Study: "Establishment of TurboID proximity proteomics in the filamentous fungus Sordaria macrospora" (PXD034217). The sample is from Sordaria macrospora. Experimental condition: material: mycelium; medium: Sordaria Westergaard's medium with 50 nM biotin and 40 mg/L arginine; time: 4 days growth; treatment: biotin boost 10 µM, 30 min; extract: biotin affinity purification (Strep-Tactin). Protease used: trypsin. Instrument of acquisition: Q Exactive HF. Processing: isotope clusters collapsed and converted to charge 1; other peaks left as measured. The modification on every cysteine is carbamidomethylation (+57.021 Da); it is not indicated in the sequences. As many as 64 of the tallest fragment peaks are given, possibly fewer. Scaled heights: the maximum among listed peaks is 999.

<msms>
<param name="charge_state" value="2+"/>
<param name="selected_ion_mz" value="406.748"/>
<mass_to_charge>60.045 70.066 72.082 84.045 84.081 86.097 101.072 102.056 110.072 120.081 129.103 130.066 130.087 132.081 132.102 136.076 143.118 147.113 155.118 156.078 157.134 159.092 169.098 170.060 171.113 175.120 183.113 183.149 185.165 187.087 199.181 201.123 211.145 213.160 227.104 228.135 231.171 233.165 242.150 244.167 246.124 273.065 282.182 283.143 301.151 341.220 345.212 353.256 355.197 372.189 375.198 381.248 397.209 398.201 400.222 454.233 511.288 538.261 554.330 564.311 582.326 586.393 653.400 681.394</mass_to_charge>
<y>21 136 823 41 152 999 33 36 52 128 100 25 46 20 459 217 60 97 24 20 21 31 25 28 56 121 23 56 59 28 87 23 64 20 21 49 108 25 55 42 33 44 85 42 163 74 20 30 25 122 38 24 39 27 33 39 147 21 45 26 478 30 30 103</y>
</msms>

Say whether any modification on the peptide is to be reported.
No modifications to list.

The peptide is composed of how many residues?
8 amino acid residues.

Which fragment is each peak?
L/I immonium (86.097), V immonium (72.082), b6+ (582.326), y1+ (132.102), b3+ (301.151), K-NH3 immonium (84.081), b5+ (511.288), P immonium (70.066), y2+ (231.171), b7+ (681.394), int PLA (282.182), int PL (211.145), int AV-CO (143.118), int AV (171.113), int PL-CO (183.149), a6+ (554.330), b3-H2O+ (283.143), int DPLA (397.209), a7+ (653.400), b4+ (398.201), b6-H2O+ (564.311), b2-NH3+ (169.098), int PLAV (381.248), y2-H2O+ (213.160)

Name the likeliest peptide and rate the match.
  KGDPLAVL, 95%